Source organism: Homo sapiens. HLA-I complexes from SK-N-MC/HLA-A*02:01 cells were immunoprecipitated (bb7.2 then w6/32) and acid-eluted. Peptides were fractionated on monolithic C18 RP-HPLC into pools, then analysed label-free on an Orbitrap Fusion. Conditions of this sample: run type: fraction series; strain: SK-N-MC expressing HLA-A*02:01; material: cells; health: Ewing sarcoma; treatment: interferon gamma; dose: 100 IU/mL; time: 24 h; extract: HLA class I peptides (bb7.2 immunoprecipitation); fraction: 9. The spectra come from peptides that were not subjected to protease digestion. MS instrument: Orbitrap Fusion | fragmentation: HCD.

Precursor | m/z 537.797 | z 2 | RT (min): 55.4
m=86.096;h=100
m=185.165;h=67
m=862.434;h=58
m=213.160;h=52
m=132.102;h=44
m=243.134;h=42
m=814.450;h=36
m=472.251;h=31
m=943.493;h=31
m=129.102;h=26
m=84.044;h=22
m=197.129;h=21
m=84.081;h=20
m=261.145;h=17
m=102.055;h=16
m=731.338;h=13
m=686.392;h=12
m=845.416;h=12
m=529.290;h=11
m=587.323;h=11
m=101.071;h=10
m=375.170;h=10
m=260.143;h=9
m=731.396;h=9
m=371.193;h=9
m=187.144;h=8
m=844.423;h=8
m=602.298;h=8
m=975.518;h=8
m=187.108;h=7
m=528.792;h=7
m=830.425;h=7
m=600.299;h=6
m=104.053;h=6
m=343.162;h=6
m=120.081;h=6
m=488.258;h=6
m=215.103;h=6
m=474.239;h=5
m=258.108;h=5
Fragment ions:
immonium L/I 86.096
a2 185.165
y7 862.434
b2 213.160
y1 132.102
y2-H2O 243.134
b7 814.450
b8^2+ 472.251
b8 943.493
immonium E-H2O 84.044
immonium K-NH3 84.081
y2 261.145
immonium E 102.055
b6 686.392
y7-NH3 845.416
b5 587.323
immonium Q 101.071
internal-MKD 375.170
internal-MK 260.143
y6 731.396
y3-H2O 371.193
y7-H2O 844.423
y8 975.518
internal-DV-CO 187.108
precursor-H2O^2+ 528.792
immonium M 104.053
internal-DVQ 343.162
y8^2+ 488.258
internal-DV 215.103
internal-MKDV 474.239
internal-QE 258.108
Sequence: VLMKDVQEI 99%
Mods: none
Theoretical neutral mass: 1073.5791 Da
Intensity explained: 87%
Protein's organism: Homo sapiens
Observed mass: 1073.579 Da